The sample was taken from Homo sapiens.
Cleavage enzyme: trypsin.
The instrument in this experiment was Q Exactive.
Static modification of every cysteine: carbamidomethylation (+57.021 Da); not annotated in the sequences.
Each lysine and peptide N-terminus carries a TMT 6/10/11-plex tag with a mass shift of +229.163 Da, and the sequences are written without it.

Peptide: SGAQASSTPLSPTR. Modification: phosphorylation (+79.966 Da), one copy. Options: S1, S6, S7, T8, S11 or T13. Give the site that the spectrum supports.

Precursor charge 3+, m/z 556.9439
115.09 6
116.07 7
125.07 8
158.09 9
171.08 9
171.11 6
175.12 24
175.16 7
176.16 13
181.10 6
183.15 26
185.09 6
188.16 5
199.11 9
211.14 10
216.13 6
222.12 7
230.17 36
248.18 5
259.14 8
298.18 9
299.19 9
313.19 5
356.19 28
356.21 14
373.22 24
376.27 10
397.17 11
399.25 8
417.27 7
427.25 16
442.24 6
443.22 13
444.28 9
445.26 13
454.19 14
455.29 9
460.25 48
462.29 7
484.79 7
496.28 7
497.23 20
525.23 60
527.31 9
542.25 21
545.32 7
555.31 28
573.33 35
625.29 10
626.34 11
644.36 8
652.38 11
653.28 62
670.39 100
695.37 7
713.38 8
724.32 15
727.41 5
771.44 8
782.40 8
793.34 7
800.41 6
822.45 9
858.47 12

The signal assigned to b3 at 525.23, b4 at 653.28 and b5 at 724.32 is compatible with S1 and not with S6. S1 fits b3 at 525.23, b4 at 653.28 and b5 at 724.32; the alternative, S7, fails to. Take b3 at 525.23, b4 at 653.28 and b5 at 724.32: this evidence fits S1 and not T8. Localized to S1: S(+79.97)GAQASSTPLSPTR.

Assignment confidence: confident
Annotated peaks: 158.09 y1-NH3; 171.11 int(TP-CO); 175.12 y1; 181.10 int(TP-H2O); 183.15 int(PL-CO); 185.09 int(SP); 199.11 int(TP); 211.14 int(PL); 230.17 intact tag; 259.14 y2-NH3; 298.18 int(PLS); 356.19 y3-NH3; 356.21 b2-H3PO4; 373.22 y3; 397.17 b1; 427.25 b3-H3PO4; 442.24 y4-H2O; 443.22 y4-NH3; 454.19 b2; 460.25 y4; 496.28 int(PLSPT); 497.23 a3; 525.23 b3; 555.31 b4-H3PO4; 573.33 y5; 625.29 a4; 626.34 b5-H3PO4; 652.38 y6-H2O; 653.28 b4; 670.39 y6; 713.38 b6-H3PO4; 724.32 b5; 771.44 y7; 793.34 b6-H2O; 800.41 b7-H3PO4; 858.47 y8